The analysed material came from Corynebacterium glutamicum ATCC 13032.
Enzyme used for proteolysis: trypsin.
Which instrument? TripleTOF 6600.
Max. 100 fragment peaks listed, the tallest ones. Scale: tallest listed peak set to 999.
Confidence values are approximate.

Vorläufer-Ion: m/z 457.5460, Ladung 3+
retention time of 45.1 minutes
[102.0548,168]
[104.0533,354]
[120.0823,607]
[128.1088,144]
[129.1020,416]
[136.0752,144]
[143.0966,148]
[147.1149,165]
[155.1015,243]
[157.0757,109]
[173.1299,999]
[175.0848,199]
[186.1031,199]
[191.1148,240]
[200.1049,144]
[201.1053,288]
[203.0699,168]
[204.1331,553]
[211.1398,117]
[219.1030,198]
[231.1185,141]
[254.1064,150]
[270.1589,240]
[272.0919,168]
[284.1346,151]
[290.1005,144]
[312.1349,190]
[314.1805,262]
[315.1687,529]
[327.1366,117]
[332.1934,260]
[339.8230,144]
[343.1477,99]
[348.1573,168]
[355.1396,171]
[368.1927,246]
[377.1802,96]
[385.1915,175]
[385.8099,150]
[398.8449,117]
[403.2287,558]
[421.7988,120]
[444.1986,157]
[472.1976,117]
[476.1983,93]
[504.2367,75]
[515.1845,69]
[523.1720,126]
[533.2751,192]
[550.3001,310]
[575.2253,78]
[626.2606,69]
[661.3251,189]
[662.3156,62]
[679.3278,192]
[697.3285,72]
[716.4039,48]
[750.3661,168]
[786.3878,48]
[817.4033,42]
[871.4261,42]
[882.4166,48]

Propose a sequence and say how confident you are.
TVSDSMAEFAQGK
Estimated probability: 0.99

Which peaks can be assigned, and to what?
102.05  imm. E
104.05  imm. M
120.08  imm. F
129.10  y1-H2O
147.11  y1
173.13  a2
204.13  y2
314.18  y3-H2O
315.17  y3-NH3
332.19  y3
348.16  internal-AEF
403.23  y4
472.20  b5-H2O
533.28  y5-NH3
550.30  y5
661.33  y6-H2O
662.32  y6-NH3
679.33  y6
750.37  y7